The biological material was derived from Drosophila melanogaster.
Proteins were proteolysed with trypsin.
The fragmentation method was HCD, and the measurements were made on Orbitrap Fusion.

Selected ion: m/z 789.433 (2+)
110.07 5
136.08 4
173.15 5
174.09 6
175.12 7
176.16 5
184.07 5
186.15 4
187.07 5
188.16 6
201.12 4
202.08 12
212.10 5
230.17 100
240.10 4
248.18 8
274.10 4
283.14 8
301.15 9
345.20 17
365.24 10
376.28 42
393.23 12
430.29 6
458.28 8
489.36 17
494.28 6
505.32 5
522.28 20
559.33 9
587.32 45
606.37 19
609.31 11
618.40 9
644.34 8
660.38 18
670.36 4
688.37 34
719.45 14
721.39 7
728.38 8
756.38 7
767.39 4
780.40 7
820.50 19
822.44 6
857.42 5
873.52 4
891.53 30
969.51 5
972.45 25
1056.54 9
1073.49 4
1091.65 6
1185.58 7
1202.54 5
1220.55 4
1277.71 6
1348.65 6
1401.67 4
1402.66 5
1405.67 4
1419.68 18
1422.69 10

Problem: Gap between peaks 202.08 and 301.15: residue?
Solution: A gap of 99.07 fits valine (V), residue mass 99.07.

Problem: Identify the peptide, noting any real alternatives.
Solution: NSVGESIATTELK[+229.1629] (almost certain, 99%)

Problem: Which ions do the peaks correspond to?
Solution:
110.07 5 n/a
136.08 4 n/a
173.15 5 n/a
174.09 6 a(2)+
175.12 7 n/a
176.16 5 n/a
184.07 5 b(2)-H2O+
186.15 4 n/a
187.07 5 n/a
188.16 6 n/a
201.12 4 n/a
202.08 12 b(2)+
212.10 5 n/a
230.17 100 tag ion
240.10 4 n/a
248.18 8 n/a
274.10 4 int. GES
283.14 8 b(3)-H2O+
301.15 9 b(3)+
345.20 17 n/a
365.24 10 n/a
376.28 42 y(1)+
393.23 12 n/a
430.29 6 n/a
458.28 8 n/a
489.36 17 y(2)+
494.28 6 n/a
505.32 5 n/a
522.28 20 n/a
559.33 9 n/a
587.32 45 n/a
606.37 19 n/a
609.31 11 n/a
618.40 9 y(3)+
644.34 8 n/a
660.38 18 n/a
670.36 4 n/a
688.37 34 n/a
719.45 14 y(4)+
721.39 7 n/a
728.38 8 n/a
756.38 7 n/a
767.39 4 n/a
780.40 7 n/a
820.50 19 y(5)+
822.44 6 n/a
857.42 5 n/a
873.52 4 y(6)-H2O+
891.53 30 y(6)+
969.51 5 n/a
972.45 25 n/a
1056.54 9 n/a
1073.49 4 n/a
1091.65 6 y(8)+
1185.58 7 n/a
1202.54 5 n/a
1220.55 4 n/a
1277.71 6 y(10)+
1348.65 6 n/a
1401.67 4 n/a
1402.66 5 n/a
1405.67 4 n/a
1419.68 18 n/a
1422.69 10 n/a

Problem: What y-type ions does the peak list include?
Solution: y1, y2, y3, y4, y5, y6, y8 and y10.

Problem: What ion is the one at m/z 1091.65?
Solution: m/z 1091.65, ion y(8)+, the last 8 residues (SIATTELK), charge 1+.

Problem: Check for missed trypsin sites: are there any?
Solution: No missed cleavages.

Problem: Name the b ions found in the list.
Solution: b2 and b3.